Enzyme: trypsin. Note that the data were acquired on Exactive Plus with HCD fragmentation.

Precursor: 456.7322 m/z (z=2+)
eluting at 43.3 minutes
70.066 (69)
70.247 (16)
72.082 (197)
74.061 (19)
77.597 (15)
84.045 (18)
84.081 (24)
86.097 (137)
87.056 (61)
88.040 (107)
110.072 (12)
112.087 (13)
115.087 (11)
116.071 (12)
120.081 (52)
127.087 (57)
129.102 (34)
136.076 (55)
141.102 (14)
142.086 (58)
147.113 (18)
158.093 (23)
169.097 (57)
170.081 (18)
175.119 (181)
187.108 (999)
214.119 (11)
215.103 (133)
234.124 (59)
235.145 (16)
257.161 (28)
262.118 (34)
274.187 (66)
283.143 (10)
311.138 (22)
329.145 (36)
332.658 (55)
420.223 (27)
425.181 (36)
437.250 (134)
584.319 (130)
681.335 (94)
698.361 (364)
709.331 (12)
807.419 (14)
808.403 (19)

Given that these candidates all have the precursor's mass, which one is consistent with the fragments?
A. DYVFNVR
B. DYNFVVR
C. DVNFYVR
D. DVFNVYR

Candidate C.

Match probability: 99%
Peak assignments:
mz,ion
72.08,Imm-V
87.06,Imm-N
88.04,a1
112.09,Imm-R-NH3
120.08,Imm-F
136.08,Imm-Y
158.09,y1-NH3
175.12,y1
187.11,a2
214.12,VN internal
215.10,b2
234.12,NF-CO internal
257.16,y2-NH3
262.12,NF internal
274.19,y2
311.14,b3-H2O
329.15,b3
420.22,y3-NH3
425.18,NFY internal
437.25,y3
584.32,y4
681.34,y5-NH3
698.36,y5